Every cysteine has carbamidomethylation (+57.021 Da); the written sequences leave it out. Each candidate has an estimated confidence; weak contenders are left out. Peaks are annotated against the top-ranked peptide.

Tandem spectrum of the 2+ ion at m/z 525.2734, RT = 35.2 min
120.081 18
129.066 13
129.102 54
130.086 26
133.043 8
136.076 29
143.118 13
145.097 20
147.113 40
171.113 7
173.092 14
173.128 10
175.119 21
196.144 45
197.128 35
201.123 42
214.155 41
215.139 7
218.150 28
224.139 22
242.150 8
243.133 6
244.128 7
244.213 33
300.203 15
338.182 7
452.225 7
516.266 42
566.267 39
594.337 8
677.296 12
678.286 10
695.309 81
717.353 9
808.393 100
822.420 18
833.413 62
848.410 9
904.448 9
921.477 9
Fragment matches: 175.119 y1 +R; 338.182 y2 +Y; 452.225 y3 +N; 566.267 y4 +N; 695.309 y5 +E; 808.393 y6 +I; 921.477 y7 +I; 242.150 b2 +QI; 677.296 y5-H2O; 678.286 y5-NH3; 904.448 y7-NH3; 224.139 b2-H2O; 214.155 a2; 516.266 p-H2O++; 215.139 int(IE-CO); 243.133 int(IE); 136.076 Imm-Y
Match: QIIENNYR (secure, 99%)
Modified residues: none; Precursor mass error: +2.0 ppm; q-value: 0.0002; Protein's organism: Entamoeba histolytica; Measured neutral mass: 1048.532 Da

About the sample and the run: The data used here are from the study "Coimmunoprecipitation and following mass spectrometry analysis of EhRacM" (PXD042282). In terms of species, the sample is from Entamoeba histolytica HM-1:IMSS. The sample: strain: HM-1:IMSS; material: trophozoites; genotype: empty vector (pEhEx-HA mock); treatment: DSP crosslinking; medium: BIS medium; extract: anti-HA co-immunoprecipitation eluate. The protein sample was treated with trypsin for digestion. Mass spectrometer used: Orbitrap Fusion Lumos.